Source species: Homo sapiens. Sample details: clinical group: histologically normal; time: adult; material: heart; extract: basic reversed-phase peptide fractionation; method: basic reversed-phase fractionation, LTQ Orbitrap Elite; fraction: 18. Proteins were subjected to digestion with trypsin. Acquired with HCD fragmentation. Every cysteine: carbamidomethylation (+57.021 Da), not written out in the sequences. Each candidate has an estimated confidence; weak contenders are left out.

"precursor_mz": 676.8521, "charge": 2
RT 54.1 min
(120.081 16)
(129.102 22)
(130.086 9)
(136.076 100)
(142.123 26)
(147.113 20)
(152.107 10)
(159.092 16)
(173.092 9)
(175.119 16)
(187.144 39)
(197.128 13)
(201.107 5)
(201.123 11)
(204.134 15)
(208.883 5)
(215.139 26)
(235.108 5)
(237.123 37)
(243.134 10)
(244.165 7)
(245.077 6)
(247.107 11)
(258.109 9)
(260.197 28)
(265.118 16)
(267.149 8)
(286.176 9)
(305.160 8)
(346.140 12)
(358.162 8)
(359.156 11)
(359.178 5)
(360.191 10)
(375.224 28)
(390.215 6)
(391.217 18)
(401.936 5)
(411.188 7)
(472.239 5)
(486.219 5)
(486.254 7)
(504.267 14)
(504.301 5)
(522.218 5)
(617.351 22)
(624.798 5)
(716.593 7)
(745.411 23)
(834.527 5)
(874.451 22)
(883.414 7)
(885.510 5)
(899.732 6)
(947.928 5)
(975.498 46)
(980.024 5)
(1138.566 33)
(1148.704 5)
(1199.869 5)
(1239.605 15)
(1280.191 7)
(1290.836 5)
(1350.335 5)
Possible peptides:
1. LTYTQ[Deamidated]QLEDLK: high, 98%
Modifications: deamidation on Q5
Elemental formula: C60H97N13O22
Mass error: +1.9 ppm
Intensity explained: 67%
Bonds covered: 10 of 10
Protein match: Myosin-7 (MYH7, P12883)
Species: Homo sapiens
Observed mass: 1351.690 Da
Explained peaks: 129.10 [y1-H2O], 130.09 [y1-NH3], 136.08 [imm Y], 147.11 [y1], 187.14 [a2], 197.13 [b2-H2O], 215.14 [b2], 237.12 [internal-TY-CO], 243.13 [internal-LE], 245.08 [internal-ED], 247.11 [internal-TY-H2O], 258.11 [internal-Q[Deamidated]Q], 260.20 [y2], 265.12 [internal-TY], 358.16 [internal-LED], 359.16 [internal-TQ[Deamidated]Q], 360.19 [b3-H2O], 375.22 [y3], 472.24 [internal-TQ[Deamidated]QL], 486.22 [internal-QLED], 486.25 [y4-H2O], 504.27 [y4], 522.22 [internal-YTQ[Deamidated]Q], 617.35 [y5], 745.41 [y6], 874.45 [y7], 975.50 [y8], 1138.57 [y9], 1239.61 [y10]